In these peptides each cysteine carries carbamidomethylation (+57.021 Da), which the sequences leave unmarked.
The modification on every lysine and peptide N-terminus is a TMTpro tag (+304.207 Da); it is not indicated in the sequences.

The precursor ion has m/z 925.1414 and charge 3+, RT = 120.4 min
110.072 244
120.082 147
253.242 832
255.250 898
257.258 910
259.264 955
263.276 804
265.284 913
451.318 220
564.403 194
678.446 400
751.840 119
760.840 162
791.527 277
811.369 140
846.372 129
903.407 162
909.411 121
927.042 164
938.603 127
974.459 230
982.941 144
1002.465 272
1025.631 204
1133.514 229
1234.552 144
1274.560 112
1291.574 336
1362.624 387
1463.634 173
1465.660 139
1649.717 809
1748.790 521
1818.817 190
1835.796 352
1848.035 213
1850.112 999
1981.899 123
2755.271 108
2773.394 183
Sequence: CEHDGVMTGATGEVSFINIK
Assignment confidence: 0.99
Alternative assignments: none in contention
Modifications: only the fixed ones; Mass error: -1.7 ppm; Backbone bonds with an ion: 16 of 19; Protein match: Eukaryotic translation initiation factor 3 subunit D (Eif3d, A0A061IEG5); Position in protein: 375-394; Organism: Cricetulus griseus
Identified fragments:
ion	m/z
y1	451.32
y2	564.40
y3	678.45
y4	791.53
y5	938.60
y6	1025.63
b4	846.37
b5	903.41
b6	1002.47
b7	1133.51
b8	1234.55
b9	1291.57
b10	1362.62
b11	1463.63
b12(2+)	760.84
b13	1649.72
b14	1748.79
b15	1835.80
b12-18(2+)	751.84
b15-18(2+)	909.41
b16-18(2+)	982.94
imm. H	110.07
imm. F	120.08

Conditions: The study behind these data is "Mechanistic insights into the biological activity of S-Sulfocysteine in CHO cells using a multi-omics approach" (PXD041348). The sample comes from Cricetulus griseus. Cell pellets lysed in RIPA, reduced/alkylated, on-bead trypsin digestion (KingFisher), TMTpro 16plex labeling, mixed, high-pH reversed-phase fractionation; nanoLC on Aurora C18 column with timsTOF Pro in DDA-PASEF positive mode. Peptides were produced with trypsin as the protease. Spectrometer: timsTOF Pro.